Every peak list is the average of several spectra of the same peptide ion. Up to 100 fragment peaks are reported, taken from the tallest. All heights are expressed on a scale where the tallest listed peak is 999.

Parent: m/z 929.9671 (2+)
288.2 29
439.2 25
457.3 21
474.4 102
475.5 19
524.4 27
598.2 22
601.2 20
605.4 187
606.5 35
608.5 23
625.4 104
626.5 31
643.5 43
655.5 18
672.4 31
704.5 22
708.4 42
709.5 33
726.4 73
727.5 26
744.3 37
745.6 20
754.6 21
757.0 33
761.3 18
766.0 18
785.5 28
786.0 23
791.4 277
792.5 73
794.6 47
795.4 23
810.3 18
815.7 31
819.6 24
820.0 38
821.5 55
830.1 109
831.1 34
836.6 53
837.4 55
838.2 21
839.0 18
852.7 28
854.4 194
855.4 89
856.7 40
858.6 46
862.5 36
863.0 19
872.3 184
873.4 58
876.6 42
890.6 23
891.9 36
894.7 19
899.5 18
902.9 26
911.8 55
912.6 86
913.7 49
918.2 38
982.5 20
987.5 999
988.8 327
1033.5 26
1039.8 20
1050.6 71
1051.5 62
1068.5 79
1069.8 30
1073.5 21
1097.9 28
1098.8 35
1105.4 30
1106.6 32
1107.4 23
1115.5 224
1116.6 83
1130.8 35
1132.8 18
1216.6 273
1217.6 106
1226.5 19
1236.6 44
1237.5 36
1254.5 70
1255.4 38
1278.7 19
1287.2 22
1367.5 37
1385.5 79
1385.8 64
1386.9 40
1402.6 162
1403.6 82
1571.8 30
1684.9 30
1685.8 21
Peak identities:
987.5: y8
791.4: y6
1216.6: y10
1115.5: y9
854.4: b8-18
605.4: y5
872.3: b8
1402.6: y11
830.1: y14(2+)
1217.6: y10 isotope
625.4: b6-18
474.4: y4
1116.6: y9 isotope
1403.6: y11 isotope
1068.5: b10
792.5: y6 isotope
726.4: b7-18
1050.6: b10-18
1254.5: b11
1236.6: b11-18
1255.4: b11 isotope
1367.5: b12-18
744.3: b7
606.5: y5 isotope
626.5: b6-18 isotope
1684.9: b15
1571.8: b14
288.2: y2
439.2: b5-18
890.6: y7
1685.8: b15 isotope
475.5: y4 isotope
Match: SIAGQWTQPVWMGELR
Reliability: almost certain
Mods: none
Elemental formula: C84H127N23O23S
Stretches of unproven order: S1-I2, A3-Q5, G13-E14

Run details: Biological source: Gallus gallus. Peptides were fragmented with CID. Low-resolution MS/MS; allow 0.5 m/z on fragment masses.